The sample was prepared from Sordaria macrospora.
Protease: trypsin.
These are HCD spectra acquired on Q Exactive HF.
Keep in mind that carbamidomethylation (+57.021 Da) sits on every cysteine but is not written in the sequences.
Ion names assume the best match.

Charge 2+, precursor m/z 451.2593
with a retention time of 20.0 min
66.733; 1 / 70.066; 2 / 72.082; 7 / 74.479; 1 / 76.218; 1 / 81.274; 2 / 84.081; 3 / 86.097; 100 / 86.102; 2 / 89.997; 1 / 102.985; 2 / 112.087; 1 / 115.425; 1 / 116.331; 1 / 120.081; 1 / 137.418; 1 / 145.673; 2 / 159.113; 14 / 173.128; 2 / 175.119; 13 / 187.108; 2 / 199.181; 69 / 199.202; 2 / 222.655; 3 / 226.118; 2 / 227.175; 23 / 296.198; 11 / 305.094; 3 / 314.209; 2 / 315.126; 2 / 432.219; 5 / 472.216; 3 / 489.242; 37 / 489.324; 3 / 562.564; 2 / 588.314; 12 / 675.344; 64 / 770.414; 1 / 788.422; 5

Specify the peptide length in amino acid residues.
Length: 9 residues.

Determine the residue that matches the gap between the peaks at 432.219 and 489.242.
Peak-to-peak difference 57.023; matches glycine (G), residue mass 57.021.

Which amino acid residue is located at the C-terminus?
R (arginine).

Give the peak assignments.
175.12	y1
432.22	y4
489.24	y5
588.31	y6
675.34	y7
788.42	y8
227.18	b2
314.21	b3
472.22	y5-NH3
770.41	y8-H2O
296.20	b3-H2O
199.18	a2
159.11	int. SV-CO
187.11	int. SV
72.08	V immonium
86.10	L/I immonium
112.09	R-NH3 immonium

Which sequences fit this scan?
LLSVGGAER
How sure: 0.99

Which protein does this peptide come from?
Aminomethyltransferase (SMACR_04291, A0A8S9A1M3), residues 298 to 306.